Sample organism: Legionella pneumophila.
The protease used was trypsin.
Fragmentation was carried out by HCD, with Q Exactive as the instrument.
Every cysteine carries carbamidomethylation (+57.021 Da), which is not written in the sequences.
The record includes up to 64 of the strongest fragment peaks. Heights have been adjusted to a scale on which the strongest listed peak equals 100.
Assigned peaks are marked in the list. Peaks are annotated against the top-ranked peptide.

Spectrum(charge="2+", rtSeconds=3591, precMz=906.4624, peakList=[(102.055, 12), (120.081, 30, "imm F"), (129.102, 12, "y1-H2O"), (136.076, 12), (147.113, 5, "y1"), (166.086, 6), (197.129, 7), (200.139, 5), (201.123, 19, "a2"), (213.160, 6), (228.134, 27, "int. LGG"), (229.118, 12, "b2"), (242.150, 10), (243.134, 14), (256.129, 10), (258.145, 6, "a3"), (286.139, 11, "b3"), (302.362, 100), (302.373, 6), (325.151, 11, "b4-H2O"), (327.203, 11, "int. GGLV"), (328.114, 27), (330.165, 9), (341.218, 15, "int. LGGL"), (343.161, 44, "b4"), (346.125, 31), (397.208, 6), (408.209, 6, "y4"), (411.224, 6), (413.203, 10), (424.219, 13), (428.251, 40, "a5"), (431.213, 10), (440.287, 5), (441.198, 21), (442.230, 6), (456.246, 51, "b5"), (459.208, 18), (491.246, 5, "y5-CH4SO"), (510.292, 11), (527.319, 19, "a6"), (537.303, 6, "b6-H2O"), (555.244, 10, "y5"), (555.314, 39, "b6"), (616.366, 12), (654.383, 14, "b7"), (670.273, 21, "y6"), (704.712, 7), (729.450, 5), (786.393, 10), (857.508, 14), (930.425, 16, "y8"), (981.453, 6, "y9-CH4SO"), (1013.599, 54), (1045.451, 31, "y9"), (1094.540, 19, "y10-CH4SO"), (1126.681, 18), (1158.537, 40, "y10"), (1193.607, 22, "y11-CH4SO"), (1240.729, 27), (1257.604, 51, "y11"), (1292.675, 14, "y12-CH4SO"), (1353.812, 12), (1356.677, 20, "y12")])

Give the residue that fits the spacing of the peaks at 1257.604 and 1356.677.
The gap is 99.073, which matches valine (V), residue mass 99.068.

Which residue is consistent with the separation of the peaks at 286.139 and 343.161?
The gap equals 57.022 and corresponds to glycine (G), which has a residue mass of 57.021.

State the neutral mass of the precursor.
Multiplying (m/z − 1.00728) by 2 gives a neutral mass of 1810.910 Da.

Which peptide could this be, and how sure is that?
1) DLGGLVVIDFIDM(ox)SSSK: 99%
Likely also present: ESEIINLGVQLNLIEK (2+), giving 346.125 = b3, 459.208 = b4, 616.366 = y5, 729.450 = y6, 857.508 = y7, 1013.599 = y9, 1126.681 = y10, 1240.729 = y11, 1353.812 = y12